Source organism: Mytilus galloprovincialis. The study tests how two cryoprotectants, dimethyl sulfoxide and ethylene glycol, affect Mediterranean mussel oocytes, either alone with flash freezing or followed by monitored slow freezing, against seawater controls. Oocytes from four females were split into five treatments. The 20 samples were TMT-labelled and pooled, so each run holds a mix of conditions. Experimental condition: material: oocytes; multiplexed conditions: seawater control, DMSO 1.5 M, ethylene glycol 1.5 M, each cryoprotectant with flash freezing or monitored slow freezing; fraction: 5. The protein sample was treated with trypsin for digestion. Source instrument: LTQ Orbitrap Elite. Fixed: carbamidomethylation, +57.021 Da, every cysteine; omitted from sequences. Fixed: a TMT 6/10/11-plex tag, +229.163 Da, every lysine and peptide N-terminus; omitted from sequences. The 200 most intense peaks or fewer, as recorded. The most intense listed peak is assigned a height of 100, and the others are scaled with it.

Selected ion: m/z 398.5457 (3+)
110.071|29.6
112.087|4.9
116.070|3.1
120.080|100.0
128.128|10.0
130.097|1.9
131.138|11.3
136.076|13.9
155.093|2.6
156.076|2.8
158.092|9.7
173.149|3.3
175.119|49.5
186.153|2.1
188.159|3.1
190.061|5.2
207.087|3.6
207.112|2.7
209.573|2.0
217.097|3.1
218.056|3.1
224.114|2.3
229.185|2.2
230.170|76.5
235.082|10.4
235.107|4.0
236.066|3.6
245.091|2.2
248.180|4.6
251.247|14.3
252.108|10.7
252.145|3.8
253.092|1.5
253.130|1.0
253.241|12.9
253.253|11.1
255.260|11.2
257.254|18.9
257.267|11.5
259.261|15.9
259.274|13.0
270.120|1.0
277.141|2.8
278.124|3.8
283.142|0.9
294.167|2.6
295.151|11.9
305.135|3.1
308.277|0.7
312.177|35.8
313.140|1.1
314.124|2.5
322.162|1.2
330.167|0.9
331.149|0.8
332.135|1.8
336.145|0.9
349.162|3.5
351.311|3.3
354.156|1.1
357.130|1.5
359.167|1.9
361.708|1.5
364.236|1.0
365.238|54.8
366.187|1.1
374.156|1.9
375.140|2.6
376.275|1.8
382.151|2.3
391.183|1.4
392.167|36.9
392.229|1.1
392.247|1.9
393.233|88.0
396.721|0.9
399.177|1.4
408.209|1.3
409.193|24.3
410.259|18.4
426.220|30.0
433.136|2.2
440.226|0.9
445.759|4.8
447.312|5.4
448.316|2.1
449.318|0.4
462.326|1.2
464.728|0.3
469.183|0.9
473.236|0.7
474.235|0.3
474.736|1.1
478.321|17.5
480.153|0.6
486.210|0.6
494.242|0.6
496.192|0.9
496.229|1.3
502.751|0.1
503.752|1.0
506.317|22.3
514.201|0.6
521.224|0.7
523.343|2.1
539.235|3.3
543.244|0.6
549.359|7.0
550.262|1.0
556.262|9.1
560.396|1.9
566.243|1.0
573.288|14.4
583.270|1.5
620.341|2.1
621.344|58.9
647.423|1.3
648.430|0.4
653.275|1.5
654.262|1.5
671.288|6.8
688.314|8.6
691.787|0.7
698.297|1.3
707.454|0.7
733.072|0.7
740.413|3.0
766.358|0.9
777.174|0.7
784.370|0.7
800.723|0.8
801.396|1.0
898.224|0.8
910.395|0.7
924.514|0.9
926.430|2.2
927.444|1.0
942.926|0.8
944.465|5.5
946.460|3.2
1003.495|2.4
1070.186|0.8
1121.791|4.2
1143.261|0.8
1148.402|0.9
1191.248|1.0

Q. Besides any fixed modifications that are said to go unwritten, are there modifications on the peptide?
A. No modification to report.

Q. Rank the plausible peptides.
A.
#1 YIDFNHR - secure, 99%

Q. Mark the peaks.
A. {"175.119": "y1 +R", "312.177": "y2 +H", "426.220": "y3 +N", "573.288": "y4 +F", "688.314": "y5 +D", "801.396": "y6 +I", "393.233": "b1 +Y", "506.317": "b2 +I", "621.344": "b3 +D", "158.092": "y1-NH3", "294.167": "y2-H2O", "295.151": "y2-NH3", "408.209": "y3-H2O", "409.193": "y3-NH3", "556.262": "y4-NH3", "671.288": "y5-NH3", "336.145": "y5-NH3^2", "784.370": "y6-NH3", "365.238": "a1", "478.321": "a2", "224.114": "internal NH-CO", "252.108": "internal NH", "399.177": "internal FNH", "514.201": "internal DFNH", "110.071": "Imm-H", "112.087": "Imm-R-NH3", "120.080": "Imm-F", "136.076": "Imm-Y", "230.170": "whole tag", "128.128": "tag reporter", "131.138": "tag reporter"}

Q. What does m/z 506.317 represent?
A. That peak, m/z 506.317, is b2: the first 2 residues (YI), charge 1+.